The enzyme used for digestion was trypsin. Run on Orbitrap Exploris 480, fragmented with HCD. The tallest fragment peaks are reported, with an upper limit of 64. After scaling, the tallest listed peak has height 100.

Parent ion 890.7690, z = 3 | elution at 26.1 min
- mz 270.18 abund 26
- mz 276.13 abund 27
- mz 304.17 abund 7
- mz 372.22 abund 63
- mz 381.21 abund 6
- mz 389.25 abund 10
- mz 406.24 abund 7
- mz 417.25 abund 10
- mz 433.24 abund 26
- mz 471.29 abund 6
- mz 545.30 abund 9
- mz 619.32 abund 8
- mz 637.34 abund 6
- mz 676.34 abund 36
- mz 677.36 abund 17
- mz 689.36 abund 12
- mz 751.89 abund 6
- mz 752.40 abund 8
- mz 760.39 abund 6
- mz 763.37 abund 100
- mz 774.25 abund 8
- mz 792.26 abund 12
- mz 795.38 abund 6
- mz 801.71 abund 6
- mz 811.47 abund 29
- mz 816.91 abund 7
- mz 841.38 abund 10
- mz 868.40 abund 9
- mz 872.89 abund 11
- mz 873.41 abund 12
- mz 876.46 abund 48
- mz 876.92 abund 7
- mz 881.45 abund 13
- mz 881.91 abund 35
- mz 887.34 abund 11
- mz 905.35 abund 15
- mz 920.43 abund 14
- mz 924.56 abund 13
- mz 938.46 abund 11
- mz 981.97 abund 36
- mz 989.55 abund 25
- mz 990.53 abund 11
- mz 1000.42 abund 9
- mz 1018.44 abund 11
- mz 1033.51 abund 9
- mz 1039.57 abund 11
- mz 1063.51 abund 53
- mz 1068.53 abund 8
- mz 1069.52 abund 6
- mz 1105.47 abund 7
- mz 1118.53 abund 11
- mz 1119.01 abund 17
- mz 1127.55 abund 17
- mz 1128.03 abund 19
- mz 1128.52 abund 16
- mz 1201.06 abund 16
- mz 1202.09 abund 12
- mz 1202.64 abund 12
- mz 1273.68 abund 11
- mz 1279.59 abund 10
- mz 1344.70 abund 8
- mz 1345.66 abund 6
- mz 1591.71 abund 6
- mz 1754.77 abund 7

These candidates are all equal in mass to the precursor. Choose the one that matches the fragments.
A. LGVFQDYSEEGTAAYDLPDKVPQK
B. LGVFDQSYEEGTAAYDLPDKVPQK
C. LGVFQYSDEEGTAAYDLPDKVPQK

Option C: LGVFQYSDEEGTAAYDLPDKVPQK. Matched b and y ions: 17 for A, 15 for B and 19 for C.

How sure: firm
Fragment ions: 270.18 = b3; 304.17 = int(GVF); 372.22 = y3; 389.25 = a4; 406.24 = y7++; 417.25 = b4; 471.29 = y4; 545.30 = b5; 637.34 = y11++; 751.89 = y14++; 752.40 = y14++ M+1; 811.47 = y7; 924.56 = y8; 938.46 = y17++; 981.97 = y18++; 1039.57 = y9; 1063.51 = y19++; 1118.53 = y20-H2O++; 1119.01 = y20-NH3++; 1127.55 = y20++; 1201.06 = y21++; 1202.64 = y10; 1273.68 = y11; 1344.70 = y12